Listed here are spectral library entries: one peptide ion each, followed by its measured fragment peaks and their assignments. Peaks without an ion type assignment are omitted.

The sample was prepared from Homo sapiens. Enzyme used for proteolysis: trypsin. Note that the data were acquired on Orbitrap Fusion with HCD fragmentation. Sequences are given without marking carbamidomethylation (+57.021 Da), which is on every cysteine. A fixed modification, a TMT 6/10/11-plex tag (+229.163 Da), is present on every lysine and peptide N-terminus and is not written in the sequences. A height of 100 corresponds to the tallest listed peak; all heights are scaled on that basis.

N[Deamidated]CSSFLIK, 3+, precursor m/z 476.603
mz 120.080; rel_int 100; id imm. F
mz 230.169; rel_int 26; id intact tag
mz 322.139; rel_int 5; id int. SSF
mz 345.196; rel_int 33; id b1
mz 376.275; rel_int 86; id y1
mz 489.358; rel_int 80; id y2
mz 505.225; rel_int 17; id b2
mz 564.262; rel_int 5; id a3
mz 574.247; rel_int 7; id b3-H2O
mz 592.256; rel_int 13; id b3
mz 602.441; rel_int 21; id y3
mz 651.293; rel_int 18; id a4
mz 661.279; rel_int 28; id b4-H2O
mz 679.290; rel_int 45; id b4
mz 798.363; rel_int 22; id a5
mz 808.346; rel_int 5; id b5-H2O
mz 826.359; rel_int 27; id b5
mz 911.447; rel_int 3; id a6
mz 939.447; rel_int 4; id b6
Conf.: almost certain, 99%